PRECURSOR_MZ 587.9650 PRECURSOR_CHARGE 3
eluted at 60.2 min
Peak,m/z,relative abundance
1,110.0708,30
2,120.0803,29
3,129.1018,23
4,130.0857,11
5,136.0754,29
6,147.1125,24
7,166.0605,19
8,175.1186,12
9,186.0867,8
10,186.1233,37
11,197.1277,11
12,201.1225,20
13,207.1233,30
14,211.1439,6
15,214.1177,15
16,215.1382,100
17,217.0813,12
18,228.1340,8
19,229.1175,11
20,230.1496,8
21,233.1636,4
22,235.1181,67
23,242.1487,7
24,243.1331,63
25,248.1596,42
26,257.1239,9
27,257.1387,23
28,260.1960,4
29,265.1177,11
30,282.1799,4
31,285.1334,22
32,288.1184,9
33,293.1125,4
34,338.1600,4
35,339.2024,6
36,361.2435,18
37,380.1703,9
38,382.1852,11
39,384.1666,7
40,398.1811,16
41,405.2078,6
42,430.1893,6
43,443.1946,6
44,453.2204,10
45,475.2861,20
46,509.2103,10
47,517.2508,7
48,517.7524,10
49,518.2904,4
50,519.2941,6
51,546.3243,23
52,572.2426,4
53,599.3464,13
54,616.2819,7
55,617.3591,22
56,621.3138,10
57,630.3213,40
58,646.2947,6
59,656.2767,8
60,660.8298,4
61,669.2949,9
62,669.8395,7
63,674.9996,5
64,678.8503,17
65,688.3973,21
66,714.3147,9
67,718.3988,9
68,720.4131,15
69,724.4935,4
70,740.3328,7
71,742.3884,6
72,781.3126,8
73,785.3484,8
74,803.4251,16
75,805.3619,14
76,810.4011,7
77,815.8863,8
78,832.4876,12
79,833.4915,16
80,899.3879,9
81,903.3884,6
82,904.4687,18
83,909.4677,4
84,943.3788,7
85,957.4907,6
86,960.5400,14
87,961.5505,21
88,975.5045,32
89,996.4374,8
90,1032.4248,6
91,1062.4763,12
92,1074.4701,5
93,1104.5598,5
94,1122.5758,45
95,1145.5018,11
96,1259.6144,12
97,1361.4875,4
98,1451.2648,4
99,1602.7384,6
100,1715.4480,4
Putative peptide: IEYPHFATDAAANLTK
How sure: 99%
Modifications: none; Formula: C80H120N20O25; Theoretical neutral mass: 1760.8733 Da; Matched intensity: 65%; Protein match: NAD(P) transhydrogenase, mitochondrial (NNT, Q13423); Protein's organism: Homo sapiens; Measured neutral mass: 1760.873 Da
Labelled peaks:
147.1125 y1
248.1596 y2
361.2435 y3
475.2861 y4
546.3243 y5
617.3591 y6
688.3973 y7
803.4251 y8
904.4687 y9
975.5045 y10
1122.5758 y11
630.3213 y12++
678.8503 y13++
243.1331 b2
129.1018 y1-H2O
130.0857 y1-NH3
230.1496 y2-H2O
599.3464 y6-H2O
957.4907 y10-H2O
1104.5598 y11-H2O
621.3138 y12-H2O++
669.8395 y13-H2O++
215.1382 a2
186.0867 internal-AN
207.1233 internal-PH-CO
214.1177 internal-AAA
217.0813 internal-TD
228.1340 internal-NL
235.1181 internal-PH
257.1239 internal-AAN
257.1387 internal-HF-CO
265.1177 internal-EY-CO
285.1334 internal-HF
288.1184 internal-ATD
293.1125 internal-EY
382.1852 internal-PHF
398.1811 internal-YPH
453.2204 internal-PHFA
669.2949 internal-PHFATD
110.0708 immonium H
120.0803 immonium F
136.0754 immonium Y

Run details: Organism(s): Homo sapiens. Experimental condition: clinical group: histologically normal; time: adult; material: B cells; extract: basic reversed-phase peptide fractionation; method: basic reversed-phase fractionation, LTQ Orbitrap Elite; fraction: 15. The technique used to fragment the peptides was HCD.